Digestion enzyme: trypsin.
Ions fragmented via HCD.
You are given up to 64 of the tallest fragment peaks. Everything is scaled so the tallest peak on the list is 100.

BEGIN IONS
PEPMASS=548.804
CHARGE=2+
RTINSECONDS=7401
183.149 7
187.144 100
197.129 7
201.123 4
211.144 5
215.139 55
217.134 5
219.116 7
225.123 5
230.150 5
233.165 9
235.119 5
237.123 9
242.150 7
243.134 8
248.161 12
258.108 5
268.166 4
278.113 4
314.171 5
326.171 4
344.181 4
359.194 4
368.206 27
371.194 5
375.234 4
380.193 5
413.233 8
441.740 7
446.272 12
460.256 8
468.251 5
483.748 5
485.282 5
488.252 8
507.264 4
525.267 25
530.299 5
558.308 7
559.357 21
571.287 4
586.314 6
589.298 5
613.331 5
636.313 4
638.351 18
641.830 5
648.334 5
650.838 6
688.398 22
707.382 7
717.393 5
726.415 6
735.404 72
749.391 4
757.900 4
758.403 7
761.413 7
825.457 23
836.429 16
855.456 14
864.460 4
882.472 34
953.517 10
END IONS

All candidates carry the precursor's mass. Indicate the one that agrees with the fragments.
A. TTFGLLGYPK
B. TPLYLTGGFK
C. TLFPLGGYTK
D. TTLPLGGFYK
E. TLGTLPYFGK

C, which is TLFPLGGYTK. Looking at matched b and y ions, we get 0 for A, 0 for B, 9 for C, 2 for D and 5 for E.

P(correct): 0.99
Fragment ions: y2 = 248.16, y4 = 468.25, y5 = 525.27, y6 = 638.35, y7 = 735.40, y7^2 = 368.21, y8 = 882.47, y8^2 = 441.74, b2 = 215.14, y2-18 = 230.15, y7-18 = 717.39, y8-18 = 864.46, b2-18 = 197.13, a2 = 187.14, int PL-28 = 183.15, int PL = 211.14, int PLG = 268.17, int GGY = 278.11, int PLGGY = 488.25, int PLGGYT = 589.30
Looks chimeric with: KTIEAFQHELASIR (3+, m/z 548.30): y3 = 375.23, y4 = 446.27, y5 = 559.36, y6 = 688.40, y7 = 825.46, y8 = 953.52